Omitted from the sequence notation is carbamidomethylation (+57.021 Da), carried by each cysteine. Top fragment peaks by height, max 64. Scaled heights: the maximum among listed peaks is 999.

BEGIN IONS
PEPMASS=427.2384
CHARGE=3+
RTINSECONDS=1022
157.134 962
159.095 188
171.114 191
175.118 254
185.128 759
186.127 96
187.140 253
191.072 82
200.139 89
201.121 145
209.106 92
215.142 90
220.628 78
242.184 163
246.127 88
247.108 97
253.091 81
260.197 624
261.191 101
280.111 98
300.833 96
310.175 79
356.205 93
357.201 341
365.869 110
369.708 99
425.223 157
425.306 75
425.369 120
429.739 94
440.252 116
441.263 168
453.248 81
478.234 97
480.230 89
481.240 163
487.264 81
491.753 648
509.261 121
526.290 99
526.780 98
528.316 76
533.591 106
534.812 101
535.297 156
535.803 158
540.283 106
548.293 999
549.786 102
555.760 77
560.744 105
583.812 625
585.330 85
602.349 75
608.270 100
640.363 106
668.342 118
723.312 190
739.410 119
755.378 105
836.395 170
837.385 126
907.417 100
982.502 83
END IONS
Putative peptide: IAIGADHAGVDLK (prob. 99%)
PTMs: none
Molecular formula: C56H94N16O18
Theoretical neutral mass: 1278.6932 Da
Error: +0.1 ppm
Intensity explained: 47%
Bond coverage: 7 of 12
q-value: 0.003
Protein match: Serine hydroxymethyltransferase (glyA, B2UM06)
Position in protein: 11-23
Measured neutral mass: 1278.693 Da
Identified fragments:
260.197 y2
602.349 y6
739.410 y7
982.502 y10
491.753 y10++
548.293 y11++
583.812 y12++
185.128 b2
453.248 b10++
242.184 y2-H2O
585.330 y6-NH3
157.134 a2
171.114 internal IG

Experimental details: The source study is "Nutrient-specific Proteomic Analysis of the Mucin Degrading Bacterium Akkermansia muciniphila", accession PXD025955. The analysed material came from Akkermansia muciniphila ATCC BAA-835. Experimental condition: strain: ATCC BAA-835; material: whole cells. For digestion, trypsin was used.